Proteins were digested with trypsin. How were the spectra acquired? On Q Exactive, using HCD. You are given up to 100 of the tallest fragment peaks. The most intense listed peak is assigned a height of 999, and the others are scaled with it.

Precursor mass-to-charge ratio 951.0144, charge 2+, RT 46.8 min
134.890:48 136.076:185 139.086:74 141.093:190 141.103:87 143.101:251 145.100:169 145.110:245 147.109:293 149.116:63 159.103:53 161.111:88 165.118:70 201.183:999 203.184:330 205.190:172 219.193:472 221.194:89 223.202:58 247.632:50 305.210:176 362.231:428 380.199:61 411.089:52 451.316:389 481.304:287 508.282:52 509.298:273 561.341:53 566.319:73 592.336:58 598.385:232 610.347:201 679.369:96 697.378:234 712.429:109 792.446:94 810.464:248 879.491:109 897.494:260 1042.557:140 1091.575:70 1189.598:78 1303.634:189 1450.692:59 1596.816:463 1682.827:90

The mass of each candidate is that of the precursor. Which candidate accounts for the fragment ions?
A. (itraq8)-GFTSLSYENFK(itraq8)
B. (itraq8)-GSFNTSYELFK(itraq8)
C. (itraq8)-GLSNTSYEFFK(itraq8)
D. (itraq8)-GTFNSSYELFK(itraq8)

Candidate A.

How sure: 0.99
Annotation: Y immonium 136.08; tag ion 305.21; b(1) 362.23; y(1) 451.32; a(2) 481.30; b(2) 509.30; b(3)-H2O 592.34; y(2) 598.39; b(3) 610.35; b(4)-H2O 679.37; b(4) 697.38; y(3) 712.43; b(5)-H2O 792.45; b(5) 810.46; b(6)-H2O 879.49; b(6) 897.49; b(7)-H2O 1042.56; y(6) 1091.58; b(8) 1189.60; b(9) 1303.63; b(10) 1450.69